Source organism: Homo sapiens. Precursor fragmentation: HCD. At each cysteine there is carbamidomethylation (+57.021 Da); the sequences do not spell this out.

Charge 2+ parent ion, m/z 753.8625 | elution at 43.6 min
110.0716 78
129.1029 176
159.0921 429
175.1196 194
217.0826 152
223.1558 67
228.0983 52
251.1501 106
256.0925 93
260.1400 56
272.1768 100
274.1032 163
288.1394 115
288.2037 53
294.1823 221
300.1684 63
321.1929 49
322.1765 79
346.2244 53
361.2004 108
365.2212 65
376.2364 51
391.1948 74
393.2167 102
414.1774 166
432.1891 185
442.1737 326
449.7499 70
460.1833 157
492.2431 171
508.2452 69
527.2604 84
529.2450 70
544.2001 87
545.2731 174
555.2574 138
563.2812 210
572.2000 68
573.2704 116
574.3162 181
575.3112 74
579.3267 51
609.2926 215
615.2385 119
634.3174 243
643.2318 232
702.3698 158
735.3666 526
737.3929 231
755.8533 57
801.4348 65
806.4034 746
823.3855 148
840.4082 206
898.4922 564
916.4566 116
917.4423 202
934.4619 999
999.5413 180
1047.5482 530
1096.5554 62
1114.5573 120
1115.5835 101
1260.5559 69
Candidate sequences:
- N(deam)GTWLQATAATTRD (prob. 99%)
Calculated monoisotopic mass: 1505.7110 Da
Mass error: -0.4 ppm
Explained intensity: 51%
Source protein: Diphthine methyltransferase (DPH7, Q9BTV6)
Residues: 406-419
Stretches of unproven order: N1-T3, T12-D14
Interpreted peaks: imm. W 159.0921 | b3-H2O 256.0925 | b3 274.1032 | y3 391.1948 | a4 432.1891 | b4-H2O 442.1737 | b4 460.1833 | y4 492.2431 | y5-H2O 545.2731 | b5-H2O 555.2574 | y5 563.2812 | b5 573.2704 | y6 634.3174 | y7 735.3666 | y8 806.4034 | y9-H2O 916.4566 | y9-NH3 917.4423 | y9 934.4619 | y10 1047.5482